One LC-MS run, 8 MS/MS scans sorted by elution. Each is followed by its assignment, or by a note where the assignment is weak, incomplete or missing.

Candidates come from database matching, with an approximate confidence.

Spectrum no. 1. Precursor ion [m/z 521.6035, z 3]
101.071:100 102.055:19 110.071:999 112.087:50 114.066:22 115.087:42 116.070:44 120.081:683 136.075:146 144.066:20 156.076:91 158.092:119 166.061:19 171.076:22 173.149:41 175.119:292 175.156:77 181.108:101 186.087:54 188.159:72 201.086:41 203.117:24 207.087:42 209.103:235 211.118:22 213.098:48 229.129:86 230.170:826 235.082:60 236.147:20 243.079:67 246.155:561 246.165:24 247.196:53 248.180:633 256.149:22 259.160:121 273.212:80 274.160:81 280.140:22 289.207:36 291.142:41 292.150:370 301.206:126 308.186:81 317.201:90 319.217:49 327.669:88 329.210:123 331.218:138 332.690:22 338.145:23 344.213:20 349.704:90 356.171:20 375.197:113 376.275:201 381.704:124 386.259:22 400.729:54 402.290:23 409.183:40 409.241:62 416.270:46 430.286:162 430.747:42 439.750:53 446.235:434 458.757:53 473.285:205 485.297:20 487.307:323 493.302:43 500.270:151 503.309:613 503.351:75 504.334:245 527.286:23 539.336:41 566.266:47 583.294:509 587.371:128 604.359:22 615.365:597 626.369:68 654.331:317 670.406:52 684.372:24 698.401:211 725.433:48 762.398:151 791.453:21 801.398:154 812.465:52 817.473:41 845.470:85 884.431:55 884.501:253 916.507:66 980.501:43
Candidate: [TMT6plex]-TVGQM[Oxidation]FAHAEAR (firm, 99%)
Observed mass: 1561.789 Da
Fragment assignments: 110.071 -> immonium H | 230.170 -> tag ion | 120.081 -> immonium F | 615.365 -> b4 | 246.155 -> y2 | 583.294 -> y5 | 446.235 -> y4 | 292.150 -> y5 2+ | 487.307 -> b3 | 654.331 -> y6 | 175.119 -> y1 | 209.103 -> int AH | 698.401 -> b5-CH4SO | 430.286 -> b2 | 801.398 -> y7 | 500.270 -> prec-CH4SO 3+ | 762.398 -> b5 | 331.218 -> b1 | 587.371 -> a4 | 158.092 -> y1-NH3 | 375.197 -> y3 | 181.108 -> int AH-CO | 101.071 -> immonium Q | 327.669 -> y6 2+ | 229.129 -> y2-NH3 | 845.470 -> b6-CH4SO | 916.507 -> b7-CH4SO | 884.431 -> y8-CH4SO | 186.087 -> int GQ | 112.087 -> immonium R-NH3 | 566.266 -> y5-NH3 | 980.501 -> b7 | 201.086 -> int AE | 409.183 -> int AHAE | 338.145 -> int HAE | 402.290 -> a2 | 280.140 -> int AHA | 356.171 -> int FAH | 102.055 -> immonium E

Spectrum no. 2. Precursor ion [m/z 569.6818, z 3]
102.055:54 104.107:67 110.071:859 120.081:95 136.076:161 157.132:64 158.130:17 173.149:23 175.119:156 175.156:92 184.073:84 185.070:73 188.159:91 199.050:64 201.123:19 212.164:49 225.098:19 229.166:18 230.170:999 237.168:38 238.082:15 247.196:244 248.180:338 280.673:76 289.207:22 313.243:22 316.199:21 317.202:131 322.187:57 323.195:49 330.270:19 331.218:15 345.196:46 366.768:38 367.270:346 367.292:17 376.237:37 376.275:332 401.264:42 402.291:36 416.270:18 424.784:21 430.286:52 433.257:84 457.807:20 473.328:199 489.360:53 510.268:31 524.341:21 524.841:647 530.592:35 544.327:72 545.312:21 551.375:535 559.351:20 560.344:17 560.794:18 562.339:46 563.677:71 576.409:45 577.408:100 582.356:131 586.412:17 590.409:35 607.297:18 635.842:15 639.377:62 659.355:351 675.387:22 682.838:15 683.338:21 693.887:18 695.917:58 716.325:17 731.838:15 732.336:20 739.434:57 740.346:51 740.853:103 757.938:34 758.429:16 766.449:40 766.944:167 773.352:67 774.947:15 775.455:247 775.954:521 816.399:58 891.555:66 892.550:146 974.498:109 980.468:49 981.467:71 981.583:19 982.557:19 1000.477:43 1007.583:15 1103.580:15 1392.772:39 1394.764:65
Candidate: [TMT6plex]-SLNN[Deamidated]SLDK[TMT6plex]K[TMT6plex] (firm, 98%)
Observed mass: 1706.024 Da
Fragment assignments: 230.170 -> tag ion | 524.841 -> y5 2+ | 659.355 -> b4 | 367.270 -> y2 2+ | 376.275 -> y1 | 582.356 -> y6 2+ | 317.202 -> b1 | 974.498 -> b7 | 544.327 -> b3 | 563.677 -> prec-H2O 3+ | 639.377 -> y7 2+ | 695.917 -> y8 2+ | 430.286 -> b2 | 402.291 -> a2 | 289.207 -> a1 | 424.784 -> y3 2+ | 416.270 -> y3-NH3 2+

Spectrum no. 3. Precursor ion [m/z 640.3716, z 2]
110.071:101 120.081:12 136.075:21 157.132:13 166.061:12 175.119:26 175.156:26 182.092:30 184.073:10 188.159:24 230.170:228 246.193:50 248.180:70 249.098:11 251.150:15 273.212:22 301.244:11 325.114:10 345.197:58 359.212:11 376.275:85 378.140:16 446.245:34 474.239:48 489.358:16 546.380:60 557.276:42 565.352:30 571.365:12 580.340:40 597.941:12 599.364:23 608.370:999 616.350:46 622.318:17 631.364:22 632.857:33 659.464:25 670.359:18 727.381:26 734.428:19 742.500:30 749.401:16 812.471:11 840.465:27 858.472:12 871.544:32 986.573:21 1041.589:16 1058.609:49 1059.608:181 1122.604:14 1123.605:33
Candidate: [TMT6plex]-DEM[Oxidation]IGLK[TMT6plex] (good, 90%)
Observed mass: 1278.729 Da
Fragment assignments: 608.370 -> prec-CH4SO 2+ | 230.170 -> tag ion | 376.275 -> y1 | 546.380 -> y3 | 345.197 -> b1 | 474.239 -> b2 | 557.276 -> b3-CH4SO | 446.245 -> a2 | 871.544 -> y6-CH4SO | 742.500 -> y5-CH4SO | 840.465 -> b6-CH4SO | 727.381 -> b5-CH4SO | 659.464 -> y4 | 631.364 -> prec-H2O 2+ | 670.359 -> b4-CH4SO | 489.358 -> y2

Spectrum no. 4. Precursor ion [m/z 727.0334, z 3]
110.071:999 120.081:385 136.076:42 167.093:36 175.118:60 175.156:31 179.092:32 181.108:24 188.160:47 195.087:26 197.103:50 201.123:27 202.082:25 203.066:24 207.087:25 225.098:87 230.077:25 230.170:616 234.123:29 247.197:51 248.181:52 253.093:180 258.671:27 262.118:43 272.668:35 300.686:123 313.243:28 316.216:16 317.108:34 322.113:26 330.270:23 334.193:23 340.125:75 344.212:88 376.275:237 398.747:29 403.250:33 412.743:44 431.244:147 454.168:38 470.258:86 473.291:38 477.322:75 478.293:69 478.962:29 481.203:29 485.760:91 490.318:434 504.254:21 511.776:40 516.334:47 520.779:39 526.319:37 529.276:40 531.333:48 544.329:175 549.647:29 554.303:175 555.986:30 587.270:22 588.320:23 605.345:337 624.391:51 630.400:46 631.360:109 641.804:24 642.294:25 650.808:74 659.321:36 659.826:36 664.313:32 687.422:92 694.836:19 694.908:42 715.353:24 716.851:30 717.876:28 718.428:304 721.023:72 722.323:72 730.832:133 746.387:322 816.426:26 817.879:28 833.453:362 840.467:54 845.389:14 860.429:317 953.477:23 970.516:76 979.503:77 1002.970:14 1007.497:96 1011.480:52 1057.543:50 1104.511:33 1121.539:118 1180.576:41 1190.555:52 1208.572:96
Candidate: [TMT6plex]-NSISDNFNSHDIDNK[TMT6plex] as its M+1 isotope (firm, 99%)
Observed mass: 2178.078 Da (M+1 peak)
Fragment assignments: 110.071 -> immonium H | 230.170 -> tag ion | 490.318 -> y2 | 120.081 -> immonium F | 833.453 -> y5 | 605.345 -> y3 | 746.387 -> b5 | 860.429 -> b6 | 718.428 -> y4 | 376.275 -> y1 | 253.093 -> int HD | 544.329 -> b3 | 431.244 -> b2 | 730.832 -> b11 2+ | 1121.539 -> b8 | 631.360 -> b4 | 1208.572 -> b9 | 1007.497 -> b7 | 485.760 -> y6 2+ | 344.212 -> b1 | 225.098 -> int SH | 979.503 -> a7 | 970.516 -> y6 | 340.125 -> int SHD | 722.323 -> b11-NH3 2+ | 721.023 -> prec-NH3 3+ | 1190.555 -> b9-H2O | 1057.543 -> y7 | 197.103 -> int SH-CO | 516.334 -> a3 | 262.118 -> int NF | 1180.576 -> a9 | 529.276 -> y7 2+ | 473.291 -> y2-NH3 | 454.168 -> int NSHD | 526.319 -> b3-H2O | 659.826 -> y9 2+ | 317.108 -> int SDN | 1104.511 -> b8-NH3 | 403.250 -> a2 | 664.313 -> b10-H2O 2+ | 716.851 -> y10 2+ | 234.123 -> int NF-CO | 481.203 -> int HDID | 817.879 -> y12 2+ | 201.123 -> int SI | 322.113 -> int SHD-H2O | 816.426 -> y5-NH3 | 202.082 -> int NS | 207.087 -> int SH-H2O | 230.077 -> int DN | 203.066 -> int SD | 588.320 -> y3-NH3 | 316.216 -> a1

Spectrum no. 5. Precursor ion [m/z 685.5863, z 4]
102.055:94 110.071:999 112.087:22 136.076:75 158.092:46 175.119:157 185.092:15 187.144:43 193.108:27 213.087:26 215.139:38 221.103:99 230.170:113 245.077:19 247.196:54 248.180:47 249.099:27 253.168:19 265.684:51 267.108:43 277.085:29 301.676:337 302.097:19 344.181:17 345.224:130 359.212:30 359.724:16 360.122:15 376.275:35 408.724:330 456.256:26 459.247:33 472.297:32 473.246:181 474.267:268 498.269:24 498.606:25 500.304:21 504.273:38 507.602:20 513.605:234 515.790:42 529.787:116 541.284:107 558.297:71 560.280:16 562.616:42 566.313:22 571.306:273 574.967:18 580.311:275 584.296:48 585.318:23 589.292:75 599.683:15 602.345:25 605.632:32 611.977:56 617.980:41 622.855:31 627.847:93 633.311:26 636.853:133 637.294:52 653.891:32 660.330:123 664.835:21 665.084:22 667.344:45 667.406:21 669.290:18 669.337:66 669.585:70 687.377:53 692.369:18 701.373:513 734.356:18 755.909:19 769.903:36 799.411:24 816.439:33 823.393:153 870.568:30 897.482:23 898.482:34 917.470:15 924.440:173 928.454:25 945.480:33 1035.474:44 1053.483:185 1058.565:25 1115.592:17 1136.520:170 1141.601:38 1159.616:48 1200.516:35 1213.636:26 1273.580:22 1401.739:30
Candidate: [TMT6plex]-RTDVDEITIEHM[Oxidation]ETYADEGLR as its M+1 isotope (firm, 99%)
Observed mass: 2738.316 Da (M+1 peak)
Fragment assignments: 110.071 -> immonium H | 701.373 -> b10 2+ | 301.676 -> b3 2+ | 408.724 -> b5 2+ | 580.311 -> b8 2+ | 571.306 -> b8-H2O 2+ | 474.267 -> y4 | 513.605 -> b11 3+ | 1053.483 -> y9 | 473.246 -> b6 2+ | 924.440 -> y8 | 1136.520 -> y10-CH4SO | 175.119 -> y1 | 823.393 -> y7 | 636.853 -> b9 2+ | 345.224 -> y3 | 660.330 -> y6 | 529.787 -> b7 2+ | 230.170 -> tag ion | 102.055 -> immonium E | 627.847 -> b9-H2O 2+ | 136.076 -> immonium Y | 589.292 -> y5 | 669.585 -> prec-CH4SO 4+ iso1 | 669.337 -> prec-CH4SO 4+ | 637.294 -> y11-CH4SO 2+ | 1159.616 -> b8 | 158.092 -> y1-NH3 | 1035.474 -> y9-H2O | 267.108 -> int EH | 187.144 -> int IT-CO | 562.616 -> b12 3+ | 215.139 -> int IT | 1141.601 -> b8-H2O | 769.903 -> b11 2+ | 1200.516 -> y10 | 945.480 -> b6 | 816.439 -> b5 | 605.632 -> b13 3+ | 1401.739 -> b10 | 277.085 -> int M[Oxidation]E | 249.099 -> int EH-H2O | 456.256 -> y4-H2O | 928.454 -> b6-NH3 | 1058.565 -> b7 | 602.345 -> b3 | 799.411 -> b5-NH3 | 585.318 -> b3-NH3 | 1273.580 -> y11-CH4SO | 112.087 -> immonium R-NH3 | 245.077 -> int DE | 302.097 -> int DEG | 692.369 -> b10-H2O 2+ | 669.290 -> y11 2+ | 344.181 -> int EIT

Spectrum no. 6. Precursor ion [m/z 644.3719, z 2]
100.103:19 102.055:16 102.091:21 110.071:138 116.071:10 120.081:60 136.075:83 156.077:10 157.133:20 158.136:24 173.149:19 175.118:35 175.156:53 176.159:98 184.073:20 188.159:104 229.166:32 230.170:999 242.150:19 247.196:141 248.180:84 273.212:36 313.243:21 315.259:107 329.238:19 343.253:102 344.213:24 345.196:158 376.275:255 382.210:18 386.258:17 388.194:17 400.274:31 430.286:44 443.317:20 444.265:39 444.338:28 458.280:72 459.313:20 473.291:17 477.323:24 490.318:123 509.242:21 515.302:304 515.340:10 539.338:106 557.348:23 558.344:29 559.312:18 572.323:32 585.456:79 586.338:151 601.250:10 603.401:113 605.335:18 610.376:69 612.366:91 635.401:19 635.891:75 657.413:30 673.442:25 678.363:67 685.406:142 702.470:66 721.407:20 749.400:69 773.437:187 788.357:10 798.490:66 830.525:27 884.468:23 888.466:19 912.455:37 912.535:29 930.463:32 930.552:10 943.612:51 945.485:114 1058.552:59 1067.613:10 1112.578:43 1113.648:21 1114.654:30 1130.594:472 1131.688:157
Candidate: [TMT6plex]-LGDYAYK[TMT6plex] (firm, 99%)
Observed mass: 1286.729 Da
Fragment assignments: 230.170 -> tag ion | 515.302 -> b3 | 376.275 -> y1 | 773.437 -> y4 | 945.485 -> y6 | 315.259 -> a1 | 539.338 -> y2 | 343.253 -> b1 | 136.075 -> immonium Y | 749.400 -> b5 | 610.376 -> y3 | 678.363 -> b4 | 400.274 -> b2 | 721.407 -> a5 | 888.466 -> y5

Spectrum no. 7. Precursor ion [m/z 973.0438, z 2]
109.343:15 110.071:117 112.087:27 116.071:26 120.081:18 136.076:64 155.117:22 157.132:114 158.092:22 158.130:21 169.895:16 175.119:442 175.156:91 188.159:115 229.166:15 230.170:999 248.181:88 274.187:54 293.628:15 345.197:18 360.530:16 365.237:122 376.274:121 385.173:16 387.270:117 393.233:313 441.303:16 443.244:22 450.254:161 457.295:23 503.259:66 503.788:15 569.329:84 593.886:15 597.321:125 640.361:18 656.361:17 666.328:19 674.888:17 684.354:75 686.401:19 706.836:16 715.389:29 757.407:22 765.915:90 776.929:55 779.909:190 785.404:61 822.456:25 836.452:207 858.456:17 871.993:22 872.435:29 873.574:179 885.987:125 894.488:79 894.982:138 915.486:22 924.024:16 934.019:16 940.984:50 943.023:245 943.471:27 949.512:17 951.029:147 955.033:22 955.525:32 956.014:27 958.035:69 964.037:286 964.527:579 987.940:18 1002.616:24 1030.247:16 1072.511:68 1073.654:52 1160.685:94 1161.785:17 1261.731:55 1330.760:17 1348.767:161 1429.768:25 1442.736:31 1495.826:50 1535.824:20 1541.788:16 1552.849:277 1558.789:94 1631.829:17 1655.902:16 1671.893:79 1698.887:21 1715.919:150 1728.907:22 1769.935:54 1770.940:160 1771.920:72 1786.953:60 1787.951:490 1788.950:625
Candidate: [TMT6plex]-YGFSTSAEK[TMT6plex]EIVR (firm, 99%)
Observed mass: 1944.073 Da
Fragment assignments: 230.170 -> tag ion | 964.527 -> prec-NH3 2+ | 175.119 -> y1 | 393.233 -> b1 | 964.037 -> prec-H2O 2+ | 1552.849 -> y12 | 836.452 -> b11 2+ | 779.909 -> b10 2+ | 873.574 -> y5 | 1348.767 -> y10 | 450.254 -> b2 | 597.321 -> b3 | 885.987 -> b12 2+ | 365.237 -> a1 | 387.270 -> y3 | 1160.685 -> y8 | 569.329 -> a3 | 1671.893 -> b11 | 684.354 -> b4 | 1072.511 -> b8 | 136.076 -> immonium Y | 785.404 -> b5 | 776.929 -> y12 2+ | 1261.731 -> y9 | 274.187 -> y2 | 1073.654 -> y7 | 1495.826 -> y11 | 872.435 -> b6 | 715.389 -> b9 2+ | 943.471 -> b7 | 112.087 -> immonium R-NH3 | 1429.768 -> b9 | 1002.616 -> y6 | 158.092 -> y1-NH3 | 757.407 -> a5 | 1535.824 -> y12-NH3 | 120.081 -> immonium F | 674.888 -> y10 2+ | 1330.760 -> y10-H2O | 656.361 -> a4 | 1541.788 -> b10-NH3

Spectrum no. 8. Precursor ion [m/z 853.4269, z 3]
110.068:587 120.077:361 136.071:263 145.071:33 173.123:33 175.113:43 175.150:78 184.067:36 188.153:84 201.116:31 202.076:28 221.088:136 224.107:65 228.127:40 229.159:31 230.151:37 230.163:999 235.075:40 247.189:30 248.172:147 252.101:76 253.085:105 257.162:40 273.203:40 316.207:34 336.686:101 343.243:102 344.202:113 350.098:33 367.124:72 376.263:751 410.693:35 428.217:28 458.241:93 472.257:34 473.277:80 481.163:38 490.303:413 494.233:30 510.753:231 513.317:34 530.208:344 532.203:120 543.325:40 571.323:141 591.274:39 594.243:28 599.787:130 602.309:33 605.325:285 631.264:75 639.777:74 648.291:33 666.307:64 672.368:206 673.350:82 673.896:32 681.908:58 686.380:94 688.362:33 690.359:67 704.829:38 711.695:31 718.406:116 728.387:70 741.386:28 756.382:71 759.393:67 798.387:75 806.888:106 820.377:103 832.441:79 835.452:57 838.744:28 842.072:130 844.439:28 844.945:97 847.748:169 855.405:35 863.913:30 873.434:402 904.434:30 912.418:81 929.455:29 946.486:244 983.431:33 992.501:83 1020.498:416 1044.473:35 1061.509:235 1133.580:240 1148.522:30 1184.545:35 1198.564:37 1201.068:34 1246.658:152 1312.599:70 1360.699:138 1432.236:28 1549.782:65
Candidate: not identified
Observed mass: 2557.259 Da

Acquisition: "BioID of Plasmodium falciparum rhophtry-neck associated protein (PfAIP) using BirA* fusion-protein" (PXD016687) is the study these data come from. Source organism: Plasmodium falciparum. The study characterises the rhoptry protein ARO and its interacting protein AIP in Plasmodium falciparum and their role in red blood cell invasion. Proximity biotinylation (DiQ-BioID) was used: parasites expressing PfAIP-2xFKBP-GFP and a mCherry-FRB-BirA* ligase were split into rapalog-treated and untreated cultures, biotinylated proteins were enriched and compared by TMT labelling. Sample details: material: schizont-infected erythrocytes; genotype: PfAIP-2xFKBP-GFP with mCherry-FRB-BirA* ligase; extract: streptavidin enrichment of biotinylated proteins; method: TMT labelling, nanoLC-MS/MS Q Exactive Plus, positive DDA; mixed samples: rapalog-treated and untreated. Protein digestion was performed with trypsin.